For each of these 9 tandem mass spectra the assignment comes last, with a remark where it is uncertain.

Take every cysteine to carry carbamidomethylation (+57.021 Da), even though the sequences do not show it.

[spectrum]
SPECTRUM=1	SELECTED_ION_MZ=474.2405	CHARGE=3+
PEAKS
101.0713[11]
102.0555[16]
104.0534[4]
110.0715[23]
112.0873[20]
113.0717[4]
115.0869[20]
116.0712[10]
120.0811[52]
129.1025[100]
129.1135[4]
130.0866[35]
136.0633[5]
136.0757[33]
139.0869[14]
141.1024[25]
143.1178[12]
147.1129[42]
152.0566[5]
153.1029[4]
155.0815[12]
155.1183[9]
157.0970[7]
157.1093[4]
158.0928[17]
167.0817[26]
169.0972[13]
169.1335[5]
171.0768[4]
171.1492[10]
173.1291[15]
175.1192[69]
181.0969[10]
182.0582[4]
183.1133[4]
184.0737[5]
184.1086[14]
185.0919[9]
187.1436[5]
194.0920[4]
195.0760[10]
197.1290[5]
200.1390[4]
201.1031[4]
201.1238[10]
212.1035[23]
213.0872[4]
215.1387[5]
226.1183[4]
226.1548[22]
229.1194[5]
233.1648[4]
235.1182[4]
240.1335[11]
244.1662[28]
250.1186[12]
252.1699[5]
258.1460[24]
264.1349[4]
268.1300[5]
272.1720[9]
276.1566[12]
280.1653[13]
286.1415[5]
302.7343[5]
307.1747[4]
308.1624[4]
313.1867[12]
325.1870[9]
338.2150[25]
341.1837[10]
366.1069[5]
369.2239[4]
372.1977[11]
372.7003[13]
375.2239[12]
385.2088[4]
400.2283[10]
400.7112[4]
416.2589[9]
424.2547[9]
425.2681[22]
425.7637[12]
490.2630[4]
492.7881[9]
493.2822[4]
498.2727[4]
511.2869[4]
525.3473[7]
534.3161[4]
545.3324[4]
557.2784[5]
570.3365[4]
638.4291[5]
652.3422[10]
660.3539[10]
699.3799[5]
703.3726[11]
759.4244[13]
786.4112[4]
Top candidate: APST(+79.97)PKVDAVVEK
Reliability: 80%
Other candidates: APS(+79.97)TPKVDAVVEK (prob. 15%)
Positional isomers that this scan does not fully resolve.
Precursor neutral mass: 1419.700 Da
Peaks accounted for for the leading candidate:
129.1025	y(1)-H2O
147.1129	y(1)
130.0866	y(1)-NH3
141.1024	a(2)
258.1460	y(2)-H2O
102.0555	imm E
759.4244	y(7)
169.0972	b(2)
375.2239	y(3)
276.1566	y(2)
660.3539	y(6)
492.7881	y(9)^2
534.3161	y(10)-H3PO4^2
493.2822	y(9)^2 M+1
545.3324	y(5)

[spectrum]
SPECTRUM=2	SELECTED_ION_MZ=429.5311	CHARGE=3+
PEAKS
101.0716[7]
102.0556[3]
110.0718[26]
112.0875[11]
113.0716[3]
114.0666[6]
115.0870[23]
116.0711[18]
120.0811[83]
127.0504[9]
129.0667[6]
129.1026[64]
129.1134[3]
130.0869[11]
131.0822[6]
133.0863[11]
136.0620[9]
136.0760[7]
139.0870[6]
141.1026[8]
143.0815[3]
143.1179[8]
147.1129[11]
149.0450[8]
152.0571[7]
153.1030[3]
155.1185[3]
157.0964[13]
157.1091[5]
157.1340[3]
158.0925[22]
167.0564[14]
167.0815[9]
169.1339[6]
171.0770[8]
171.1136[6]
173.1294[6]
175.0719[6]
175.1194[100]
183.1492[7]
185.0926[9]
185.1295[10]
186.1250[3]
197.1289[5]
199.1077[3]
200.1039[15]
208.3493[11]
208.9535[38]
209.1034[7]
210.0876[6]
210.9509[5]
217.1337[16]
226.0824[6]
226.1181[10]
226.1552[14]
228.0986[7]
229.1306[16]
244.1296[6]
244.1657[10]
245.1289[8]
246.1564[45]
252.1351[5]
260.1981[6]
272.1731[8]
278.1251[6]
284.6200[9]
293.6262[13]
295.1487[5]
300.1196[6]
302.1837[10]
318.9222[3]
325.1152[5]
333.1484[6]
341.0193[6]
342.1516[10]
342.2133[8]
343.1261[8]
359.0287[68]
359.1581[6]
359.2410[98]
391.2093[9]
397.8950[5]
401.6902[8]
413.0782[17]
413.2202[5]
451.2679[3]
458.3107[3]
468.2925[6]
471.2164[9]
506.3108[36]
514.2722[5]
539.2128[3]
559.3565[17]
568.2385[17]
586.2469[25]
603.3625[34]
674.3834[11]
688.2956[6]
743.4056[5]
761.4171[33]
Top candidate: GS(+79.97)TDKDPFLAR
Reliability: 90%
Other candidates: GST(+79.97)DKDPFLAR (prob. 10%)
Positional isomers that this scan does not fully resolve.
Precursor neutral mass: 1285.571 Da
Peaks accounted for for the leading candidate:
175.1194	y(1)
359.2410	y(3)
120.0811	imm F
246.1564	y(2)
506.3108	y(4)
603.3625	y(5)
586.2469	b(6)-H3PO4
158.0925	y(1)-NH3
229.1306	y(2)-NH3
293.6262	b(6)-H3PO4^2
112.0875	imm R-NH3
342.1516	b(7)-H3PO4^2
302.1837	y(5)^2
127.0504	b(2)-H3PO4
471.2164	b(5)-H3PO4
342.2133	y(3)-NH3
343.1261	b(4)-H3PO4
228.0986	b(3)-H3PO4
359.1581	internal DKD
157.1091	y(1)-H2O
129.1134	imm R

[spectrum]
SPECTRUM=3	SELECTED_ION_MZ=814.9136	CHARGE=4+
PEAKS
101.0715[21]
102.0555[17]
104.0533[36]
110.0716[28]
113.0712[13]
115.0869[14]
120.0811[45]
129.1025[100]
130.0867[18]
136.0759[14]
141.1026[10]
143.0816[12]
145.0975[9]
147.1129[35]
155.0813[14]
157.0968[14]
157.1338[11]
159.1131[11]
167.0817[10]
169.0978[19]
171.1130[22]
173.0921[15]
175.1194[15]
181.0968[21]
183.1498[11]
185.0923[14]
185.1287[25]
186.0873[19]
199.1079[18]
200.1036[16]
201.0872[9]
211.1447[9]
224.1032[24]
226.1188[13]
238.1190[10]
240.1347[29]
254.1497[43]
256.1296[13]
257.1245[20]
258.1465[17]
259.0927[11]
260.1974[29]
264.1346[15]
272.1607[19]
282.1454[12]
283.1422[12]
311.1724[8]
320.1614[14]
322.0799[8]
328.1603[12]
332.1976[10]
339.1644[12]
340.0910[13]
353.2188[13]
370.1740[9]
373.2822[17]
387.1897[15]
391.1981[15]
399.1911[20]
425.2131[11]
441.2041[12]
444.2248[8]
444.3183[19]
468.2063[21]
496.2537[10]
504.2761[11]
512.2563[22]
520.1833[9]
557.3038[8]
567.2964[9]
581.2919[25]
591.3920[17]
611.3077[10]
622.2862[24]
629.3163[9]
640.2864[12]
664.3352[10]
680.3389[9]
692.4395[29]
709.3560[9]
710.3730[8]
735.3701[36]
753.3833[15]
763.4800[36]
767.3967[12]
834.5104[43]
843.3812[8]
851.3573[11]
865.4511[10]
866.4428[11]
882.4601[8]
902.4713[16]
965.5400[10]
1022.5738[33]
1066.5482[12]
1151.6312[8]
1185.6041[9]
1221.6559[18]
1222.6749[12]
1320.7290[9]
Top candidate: unknown
Precursor neutral mass: 3255.625 Da

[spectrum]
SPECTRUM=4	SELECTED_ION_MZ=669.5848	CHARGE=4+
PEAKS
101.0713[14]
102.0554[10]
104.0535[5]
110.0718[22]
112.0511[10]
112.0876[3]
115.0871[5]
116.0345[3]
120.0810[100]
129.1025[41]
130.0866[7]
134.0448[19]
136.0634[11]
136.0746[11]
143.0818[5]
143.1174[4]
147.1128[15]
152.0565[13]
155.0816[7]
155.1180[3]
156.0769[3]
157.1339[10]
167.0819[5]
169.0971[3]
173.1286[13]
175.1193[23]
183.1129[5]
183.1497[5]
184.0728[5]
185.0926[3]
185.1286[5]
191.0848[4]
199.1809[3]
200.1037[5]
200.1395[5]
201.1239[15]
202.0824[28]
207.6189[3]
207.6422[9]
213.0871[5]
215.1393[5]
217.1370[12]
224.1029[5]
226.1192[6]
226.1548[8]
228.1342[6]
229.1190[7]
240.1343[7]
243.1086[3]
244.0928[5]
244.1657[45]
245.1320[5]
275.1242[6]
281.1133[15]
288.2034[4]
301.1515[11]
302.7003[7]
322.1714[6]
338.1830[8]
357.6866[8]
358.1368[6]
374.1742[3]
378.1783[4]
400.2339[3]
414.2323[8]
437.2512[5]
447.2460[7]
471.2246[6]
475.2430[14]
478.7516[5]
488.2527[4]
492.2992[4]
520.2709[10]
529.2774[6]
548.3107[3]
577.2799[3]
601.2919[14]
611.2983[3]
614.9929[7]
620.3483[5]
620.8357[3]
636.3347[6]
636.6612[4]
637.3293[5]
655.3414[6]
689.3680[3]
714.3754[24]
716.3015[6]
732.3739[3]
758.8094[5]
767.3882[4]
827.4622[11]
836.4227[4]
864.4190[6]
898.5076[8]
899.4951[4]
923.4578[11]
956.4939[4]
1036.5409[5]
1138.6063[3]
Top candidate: SLHHPAAIETVTS(+79.97)PGAQALINQDPK
Reliability: 60%
Other candidates: SLHHPAAIETVT(+79.97)SPGAQALINQDPK (prob. 25%); SLHHPAAIET(+79.97)VTSPGAQALINQDPK (prob. 15%)
Positional isomers that this scan does not fully resolve.
Precursor neutral mass: 2674.310 Da
Peaks accounted for for the leading candidate:
244.1657	y(2)
129.1025	y(1)-H2O
714.3754	b(7)
110.0718	imm H
201.1239	b(2)
147.1128	y(1)
601.2919	y(5)
475.2430	b(4)
101.0713	imm Q
173.1286	a(2)
301.1515	y(5)^2
827.4622	b(8)
520.2709	b(10)-H2O^2
102.0554	imm E
357.6866	b(7)^2
338.1830	b(3)
226.1548	y(2)-H2O
898.5076	y(8)
414.2323	b(8)^2
130.0866	y(1)-NH3
447.2460	a(4)
229.1190	b(4)-H2O^2
240.1343	internal PAA
471.2246	internal INQD
322.1714	b(6)^2
529.2774	b(10)^2
226.1192	internal PGA
358.1368	internal NQD
183.1129	b(2)-H2O
478.7516	b(9)^2
956.4939	b(9)
1138.6063	b(11)-H2O

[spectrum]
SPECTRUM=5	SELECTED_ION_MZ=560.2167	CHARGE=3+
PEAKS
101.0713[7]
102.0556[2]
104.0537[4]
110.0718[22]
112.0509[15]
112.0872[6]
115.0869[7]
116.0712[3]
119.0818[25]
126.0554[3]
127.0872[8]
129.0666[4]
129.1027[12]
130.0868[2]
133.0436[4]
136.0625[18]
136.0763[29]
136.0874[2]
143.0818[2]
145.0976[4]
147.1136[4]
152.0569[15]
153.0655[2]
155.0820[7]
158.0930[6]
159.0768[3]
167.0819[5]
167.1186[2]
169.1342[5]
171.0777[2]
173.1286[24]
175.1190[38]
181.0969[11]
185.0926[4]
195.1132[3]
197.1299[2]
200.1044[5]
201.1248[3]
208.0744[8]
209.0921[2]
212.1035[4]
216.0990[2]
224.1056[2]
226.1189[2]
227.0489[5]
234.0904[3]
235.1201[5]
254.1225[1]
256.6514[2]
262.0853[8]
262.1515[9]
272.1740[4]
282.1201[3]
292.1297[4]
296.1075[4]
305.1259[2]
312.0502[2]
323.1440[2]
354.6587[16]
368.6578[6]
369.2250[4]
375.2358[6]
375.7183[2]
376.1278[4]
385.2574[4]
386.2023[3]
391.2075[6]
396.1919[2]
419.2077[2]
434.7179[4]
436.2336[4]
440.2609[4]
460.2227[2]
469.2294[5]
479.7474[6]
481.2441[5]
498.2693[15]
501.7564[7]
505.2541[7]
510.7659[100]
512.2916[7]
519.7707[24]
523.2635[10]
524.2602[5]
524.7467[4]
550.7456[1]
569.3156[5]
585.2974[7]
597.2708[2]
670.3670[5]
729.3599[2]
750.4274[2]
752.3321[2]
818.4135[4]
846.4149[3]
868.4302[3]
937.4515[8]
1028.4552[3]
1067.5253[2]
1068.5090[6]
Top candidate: TCYQCS(+79.97)ETGHISR
Reliability: 95%
Precursor neutral mass: 1677.628 Da
Peaks accounted for:
175.1190	y(1)
136.0763	imm Y
110.0718	imm H
262.1515	y(2)
262.0853	b(2)
512.2916	y(4)
101.0713	imm Q
375.2358	y(3)
112.0872	imm R-NH3
158.0930	y(1)-NH3
569.3156	y(5)
670.3670	y(6)
434.7179	y(8)-H3PO4^2
133.0436	imm C(cam)
1028.4552	y(9)-H3PO4
868.4302	y(8)-H3PO4
234.0904	a(2)
102.0556	imm E
256.6514	y(4)^2

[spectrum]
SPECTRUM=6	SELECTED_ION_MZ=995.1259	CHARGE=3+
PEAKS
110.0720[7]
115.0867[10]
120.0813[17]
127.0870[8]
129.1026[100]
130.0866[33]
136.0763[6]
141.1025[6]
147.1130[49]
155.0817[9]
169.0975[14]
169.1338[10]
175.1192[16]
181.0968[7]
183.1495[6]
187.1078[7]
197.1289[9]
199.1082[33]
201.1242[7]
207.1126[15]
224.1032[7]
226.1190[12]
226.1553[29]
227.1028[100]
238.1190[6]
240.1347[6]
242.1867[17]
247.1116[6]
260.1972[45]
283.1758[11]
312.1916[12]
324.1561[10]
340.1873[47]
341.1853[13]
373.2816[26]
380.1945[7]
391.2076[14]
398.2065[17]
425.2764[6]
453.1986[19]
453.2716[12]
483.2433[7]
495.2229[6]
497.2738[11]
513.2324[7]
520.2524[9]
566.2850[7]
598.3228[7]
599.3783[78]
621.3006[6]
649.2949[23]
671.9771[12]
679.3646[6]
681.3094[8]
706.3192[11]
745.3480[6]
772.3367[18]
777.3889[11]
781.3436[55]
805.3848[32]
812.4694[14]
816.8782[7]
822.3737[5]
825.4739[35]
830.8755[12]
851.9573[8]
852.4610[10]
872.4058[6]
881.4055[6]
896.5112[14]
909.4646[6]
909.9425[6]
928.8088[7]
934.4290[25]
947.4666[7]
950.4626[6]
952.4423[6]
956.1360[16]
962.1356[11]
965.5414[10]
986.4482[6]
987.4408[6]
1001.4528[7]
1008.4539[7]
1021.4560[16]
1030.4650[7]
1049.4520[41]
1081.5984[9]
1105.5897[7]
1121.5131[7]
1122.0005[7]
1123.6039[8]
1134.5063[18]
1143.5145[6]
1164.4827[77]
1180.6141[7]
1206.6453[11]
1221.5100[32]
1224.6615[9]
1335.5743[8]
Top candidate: not identified
Precursor neutral mass: 2982.356 Da

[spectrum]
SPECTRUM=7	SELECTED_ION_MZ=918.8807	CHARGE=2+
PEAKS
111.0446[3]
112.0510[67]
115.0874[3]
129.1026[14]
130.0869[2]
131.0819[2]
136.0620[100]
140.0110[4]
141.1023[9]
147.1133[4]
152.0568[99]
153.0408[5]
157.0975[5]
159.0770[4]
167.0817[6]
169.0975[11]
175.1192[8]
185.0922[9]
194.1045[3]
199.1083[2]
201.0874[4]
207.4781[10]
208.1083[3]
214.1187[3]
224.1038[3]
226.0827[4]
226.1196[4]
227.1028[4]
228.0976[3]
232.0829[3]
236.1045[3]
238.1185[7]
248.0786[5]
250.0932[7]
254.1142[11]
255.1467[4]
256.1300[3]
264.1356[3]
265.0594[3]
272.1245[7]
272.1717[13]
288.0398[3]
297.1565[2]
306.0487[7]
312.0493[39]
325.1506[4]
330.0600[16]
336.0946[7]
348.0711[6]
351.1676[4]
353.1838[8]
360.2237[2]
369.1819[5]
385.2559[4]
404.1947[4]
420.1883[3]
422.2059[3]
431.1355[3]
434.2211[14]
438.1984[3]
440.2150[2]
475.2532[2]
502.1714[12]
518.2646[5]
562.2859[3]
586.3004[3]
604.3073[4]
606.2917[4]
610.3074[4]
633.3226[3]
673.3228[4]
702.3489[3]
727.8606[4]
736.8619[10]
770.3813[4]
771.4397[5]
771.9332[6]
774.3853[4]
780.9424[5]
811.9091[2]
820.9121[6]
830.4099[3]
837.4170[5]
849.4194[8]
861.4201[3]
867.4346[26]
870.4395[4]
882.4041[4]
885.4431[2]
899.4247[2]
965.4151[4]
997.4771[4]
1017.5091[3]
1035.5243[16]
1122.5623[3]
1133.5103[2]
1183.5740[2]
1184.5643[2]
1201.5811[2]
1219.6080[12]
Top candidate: APS(+79.97)PSPSPAPPS(+79.97)GSSTPR
Reliability: 35%
Other candidates: APS(+79.97)PSPSPAPPSGSST(+79.97)PR (prob. 25%); APSPS(+79.97)PSPAPPS(+79.97)GSSTPR (prob. 10%); APS(+79.97)PSPSPAPPSGS(+79.97)STPR (prob. 5%)
Positional isomers that this scan does not fully resolve.
Precursor neutral mass: 1835.747 Da
Peaks accounted for for the leading candidate:
867.4346	y(9)-H3PO4
1035.5243	y(11)-H3PO4
434.2211	y(9)-H3PO4^2
272.1717	y(2)
1219.6080	y(13)-H3PO4
502.1714	b(5)-H2O
254.1142	internal SPS-H2O
169.0975	b(2)
141.1023	a(2)
175.1192	y(1)
353.1838	internal PSPA
238.1185	b(3)-H3PO4
272.1245	internal SPS
336.0946	b(3)
518.2646	y(11)-H3PO4^2
369.1819	internal PSPS
604.3073	y(6)
770.3813	y(8)-H3PO4
965.4151	y(9)
606.2917	b(7)-H3PO4
673.3228	y(7)-H3PO4
774.3853	b(9)-H3PO4
255.1467	y(2)-NH3
610.3074	y(13)-H3PO4^2
422.2059	b(5)-H3PO4
702.3489	y(15)-H3PO4^2
586.3004	y(6)-H2O
256.1300	internal SPA
1122.5623	y(12)-H3PO4
1133.5103	y(11)

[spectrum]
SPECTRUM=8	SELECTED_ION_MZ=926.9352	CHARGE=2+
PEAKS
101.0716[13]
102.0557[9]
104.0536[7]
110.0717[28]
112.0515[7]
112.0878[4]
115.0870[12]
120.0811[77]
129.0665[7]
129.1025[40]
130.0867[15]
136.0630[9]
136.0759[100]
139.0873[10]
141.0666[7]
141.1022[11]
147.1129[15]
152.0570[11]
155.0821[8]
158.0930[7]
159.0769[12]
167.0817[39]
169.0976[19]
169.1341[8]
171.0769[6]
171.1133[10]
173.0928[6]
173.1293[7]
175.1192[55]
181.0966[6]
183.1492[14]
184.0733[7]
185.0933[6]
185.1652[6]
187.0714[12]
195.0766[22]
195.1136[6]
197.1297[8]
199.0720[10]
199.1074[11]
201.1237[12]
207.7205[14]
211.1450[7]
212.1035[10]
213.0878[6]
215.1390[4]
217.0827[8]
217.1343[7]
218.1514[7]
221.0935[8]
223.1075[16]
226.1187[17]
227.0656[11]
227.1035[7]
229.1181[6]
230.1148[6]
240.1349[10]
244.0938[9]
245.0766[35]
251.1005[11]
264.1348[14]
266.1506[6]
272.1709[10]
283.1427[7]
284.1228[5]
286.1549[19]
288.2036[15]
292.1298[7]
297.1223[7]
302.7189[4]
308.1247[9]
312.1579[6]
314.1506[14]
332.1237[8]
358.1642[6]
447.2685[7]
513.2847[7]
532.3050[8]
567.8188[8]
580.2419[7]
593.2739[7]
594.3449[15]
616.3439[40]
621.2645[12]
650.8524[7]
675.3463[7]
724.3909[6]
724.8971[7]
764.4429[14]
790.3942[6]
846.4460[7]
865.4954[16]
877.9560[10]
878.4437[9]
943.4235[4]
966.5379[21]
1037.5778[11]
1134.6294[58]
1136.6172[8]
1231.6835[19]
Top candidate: SGYFS(+79.97)PPATTGIFGSKR
Reliability: 99%
Precursor neutral mass: 1851.856 Da
Peaks accounted for:
136.0759	imm Y
120.0811	imm F
1134.6294	y(11)
175.1192	y(1)
616.3439	y(12)^2
966.5379	y(9)
1231.6835	y(12)
865.4954	y(8)
764.4429	y(7)
621.2645	b(6)-H3PO4
1037.5778	y(10)
877.9560	precursor-H3PO4^2
308.1247	b(3)
878.4437	precursor-H3PO4^2 M+1
567.8188	y(11)^2
447.2685	y(4)
158.0930	y(1)-NH3
292.1298	internal FGS
724.8971	y(14)-H3PO4^2 M+1
650.8524	y(13)-H3PO4^2
724.3909	y(14)-H3PO4^2
266.1506	internal PPA
112.0878	imm R-NH3

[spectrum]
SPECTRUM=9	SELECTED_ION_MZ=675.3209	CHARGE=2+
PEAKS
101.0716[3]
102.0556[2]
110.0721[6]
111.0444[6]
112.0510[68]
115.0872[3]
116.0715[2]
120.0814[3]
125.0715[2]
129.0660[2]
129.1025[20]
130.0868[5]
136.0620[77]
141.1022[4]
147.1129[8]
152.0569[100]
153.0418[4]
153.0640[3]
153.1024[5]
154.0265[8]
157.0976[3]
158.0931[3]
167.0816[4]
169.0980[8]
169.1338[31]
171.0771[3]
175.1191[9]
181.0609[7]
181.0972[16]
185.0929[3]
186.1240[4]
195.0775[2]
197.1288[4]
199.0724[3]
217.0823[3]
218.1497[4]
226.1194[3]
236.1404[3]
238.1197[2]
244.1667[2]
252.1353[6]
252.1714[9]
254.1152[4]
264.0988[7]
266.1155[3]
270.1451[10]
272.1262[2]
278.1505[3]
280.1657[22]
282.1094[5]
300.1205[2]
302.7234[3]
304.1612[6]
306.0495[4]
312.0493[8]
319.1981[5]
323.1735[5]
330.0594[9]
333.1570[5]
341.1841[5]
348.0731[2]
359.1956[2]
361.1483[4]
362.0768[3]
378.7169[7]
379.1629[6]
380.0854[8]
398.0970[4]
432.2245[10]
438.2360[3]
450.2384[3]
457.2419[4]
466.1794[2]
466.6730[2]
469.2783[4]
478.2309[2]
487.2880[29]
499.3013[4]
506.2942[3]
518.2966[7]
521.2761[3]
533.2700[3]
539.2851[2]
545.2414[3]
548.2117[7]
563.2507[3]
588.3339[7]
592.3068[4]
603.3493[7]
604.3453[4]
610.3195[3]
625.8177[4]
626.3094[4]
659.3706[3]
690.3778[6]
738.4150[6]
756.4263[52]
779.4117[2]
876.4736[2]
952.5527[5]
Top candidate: EST(+79.97)PVPATPATAK
Reliability: 98%
Precursor neutral mass: 1348.627 Da
Peaks accounted for:
756.4263	y(8)
487.2880	y(5)
129.1025	y(1)-H2O
270.1451	internal PAT
380.0854	b(3)-H2O
147.1129	y(1)
378.7169	y(8)^2
588.3339	y(6)
518.2966	y(11)-H3PO4^2
252.1353	internal PAT-H2O
738.4150	y(8)-H2O
952.5527	y(10)
341.1841	internal ATPA
130.0868	y(1)-NH3
319.1981	y(3)
469.2783	y(5)-H2O
398.0970	b(3)
218.1497	y(2)
659.3706	y(7)
438.2360	internal PATPA
199.0724	b(2)-H2O
217.0823	b(2)
539.2851	internal PATPAT
300.1205	b(3)-H3PO4
102.0556	a(1)

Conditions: Species sampled: Neurospora crassa. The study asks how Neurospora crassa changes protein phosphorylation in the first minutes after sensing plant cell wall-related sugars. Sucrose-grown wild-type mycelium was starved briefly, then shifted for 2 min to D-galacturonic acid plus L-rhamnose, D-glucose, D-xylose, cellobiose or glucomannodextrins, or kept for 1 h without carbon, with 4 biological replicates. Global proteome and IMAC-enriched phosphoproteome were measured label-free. Acquired on Q Exactive.